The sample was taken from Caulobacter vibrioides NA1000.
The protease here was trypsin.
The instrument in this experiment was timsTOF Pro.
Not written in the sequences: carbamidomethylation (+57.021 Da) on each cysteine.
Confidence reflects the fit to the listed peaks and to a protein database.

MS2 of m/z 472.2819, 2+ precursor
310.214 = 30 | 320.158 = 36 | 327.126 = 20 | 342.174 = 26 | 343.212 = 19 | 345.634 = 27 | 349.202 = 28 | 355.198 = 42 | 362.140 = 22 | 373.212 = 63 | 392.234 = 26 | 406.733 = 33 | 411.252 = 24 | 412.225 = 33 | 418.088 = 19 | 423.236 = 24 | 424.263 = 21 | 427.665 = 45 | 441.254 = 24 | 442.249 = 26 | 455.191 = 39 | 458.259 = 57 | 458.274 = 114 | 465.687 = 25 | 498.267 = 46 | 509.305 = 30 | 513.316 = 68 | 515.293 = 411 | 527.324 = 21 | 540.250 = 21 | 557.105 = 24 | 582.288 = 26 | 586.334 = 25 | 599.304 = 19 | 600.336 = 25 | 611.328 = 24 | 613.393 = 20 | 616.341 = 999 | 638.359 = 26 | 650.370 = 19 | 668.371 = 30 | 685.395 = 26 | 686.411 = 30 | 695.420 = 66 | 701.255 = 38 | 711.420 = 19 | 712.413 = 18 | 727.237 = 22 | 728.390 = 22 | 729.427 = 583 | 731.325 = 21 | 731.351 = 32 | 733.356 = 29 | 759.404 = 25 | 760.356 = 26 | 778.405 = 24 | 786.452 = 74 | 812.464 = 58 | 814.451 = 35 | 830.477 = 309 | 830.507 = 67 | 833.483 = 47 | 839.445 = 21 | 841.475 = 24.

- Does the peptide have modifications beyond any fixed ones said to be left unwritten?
  No modifications to list.

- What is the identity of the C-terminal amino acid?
  That is arginine (R).

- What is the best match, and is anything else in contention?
  ITITGPSVR, near certain, 99%

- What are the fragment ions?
  458.274 -> y4 | 515.293 -> y5 | 616.341 -> y6 | 729.427 -> y7 | 830.477 -> y8 | 343.212 -> y3-H2O | 498.267 -> y5-NH3 | 711.420 -> y7-H2O | 812.464 -> y8-H2O | 406.733 -> y8-H2O++ | 310.214 -> b3-H2O

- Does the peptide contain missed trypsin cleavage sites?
  None present.

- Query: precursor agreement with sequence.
  The m/z calculates to 472.2822, so the error is -0.6 ppm.

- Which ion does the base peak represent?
  The ion observed at m/z 616.341 is y6. It represents the last 6 residues (TGPSVR), charge 1+.

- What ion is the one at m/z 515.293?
  That's y5 at m/z 515.293, in other words the last 5 residues (GPSVR), charge 1+.